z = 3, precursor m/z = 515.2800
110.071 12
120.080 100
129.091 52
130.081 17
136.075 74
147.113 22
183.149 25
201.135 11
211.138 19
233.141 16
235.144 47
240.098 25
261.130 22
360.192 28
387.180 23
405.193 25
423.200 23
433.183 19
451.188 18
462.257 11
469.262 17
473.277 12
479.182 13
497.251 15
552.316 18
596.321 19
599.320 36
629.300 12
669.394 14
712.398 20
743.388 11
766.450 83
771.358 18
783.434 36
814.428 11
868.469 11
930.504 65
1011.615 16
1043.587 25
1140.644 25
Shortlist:
1) QQFPLFAIHDTVK (confidence 0.99)
PTMs: none; Elemental formula: C73H110N18O19; Calculated monoisotopic mass: 1542.8195 Da; Precursor mass error: -0.8 ppm; Matched intensity: 39%; Bond coverage: 8 of 12; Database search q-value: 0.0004; Measured neutral mass: 1542.818 Da; Order taken from the database: Q1-F3, D10-V12
Fragment ions:
| m/z | ion |
|---|---|
| 147.11 | y1 |
| 462.26 | y4 |
| 599.32 | y5 |
| 712.40 | y6 |
| 783.43 | y7 |
| 930.50 | y8 |
| 1043.59 | y9 |
| 1140.64 | y10 |
| 240.10 | b2-17 |
| 596.32 | b5-18 |
| 743.39 | b6-18 |
| 814.43 | b7-18 |
| 110.07 | imm(H) |
| 120.08 | imm(F) |

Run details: The peptides come from proteins digested with trypsin.